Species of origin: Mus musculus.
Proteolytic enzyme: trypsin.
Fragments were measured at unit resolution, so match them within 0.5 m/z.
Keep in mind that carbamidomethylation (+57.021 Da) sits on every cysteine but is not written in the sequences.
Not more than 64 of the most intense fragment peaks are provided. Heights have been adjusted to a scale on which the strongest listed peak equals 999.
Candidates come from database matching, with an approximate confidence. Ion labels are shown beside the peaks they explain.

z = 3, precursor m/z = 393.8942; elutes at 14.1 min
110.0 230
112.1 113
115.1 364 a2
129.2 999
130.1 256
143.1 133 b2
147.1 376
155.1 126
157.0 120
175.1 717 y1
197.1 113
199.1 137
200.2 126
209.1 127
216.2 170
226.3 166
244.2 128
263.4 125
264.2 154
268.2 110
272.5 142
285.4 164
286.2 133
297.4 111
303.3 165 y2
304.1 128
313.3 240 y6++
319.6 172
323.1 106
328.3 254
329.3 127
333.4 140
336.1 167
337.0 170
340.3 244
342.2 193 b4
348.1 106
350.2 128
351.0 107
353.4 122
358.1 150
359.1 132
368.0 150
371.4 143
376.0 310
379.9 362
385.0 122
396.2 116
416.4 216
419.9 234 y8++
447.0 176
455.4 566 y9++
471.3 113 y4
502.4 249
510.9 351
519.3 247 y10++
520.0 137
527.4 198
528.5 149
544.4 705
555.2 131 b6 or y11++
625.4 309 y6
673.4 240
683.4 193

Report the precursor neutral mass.
1178.661 Da, which is the difference m/z − 1.00728 multiplied by 3.

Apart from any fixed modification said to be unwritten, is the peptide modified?
No, none to report.

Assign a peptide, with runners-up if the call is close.
* AAQAGRPGPAKR (confidence 0.99)

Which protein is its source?
Serine/threonine-protein kinase VRK1 (Vrk1, Q80X41), residues 6 to 17.

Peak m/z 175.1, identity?
Peak m/z 175.1 -> y1: the last residue (R), charge 1+.

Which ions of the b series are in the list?
b2 and b4.

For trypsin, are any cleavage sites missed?
Cleavage did not occur after K11; the total is 1.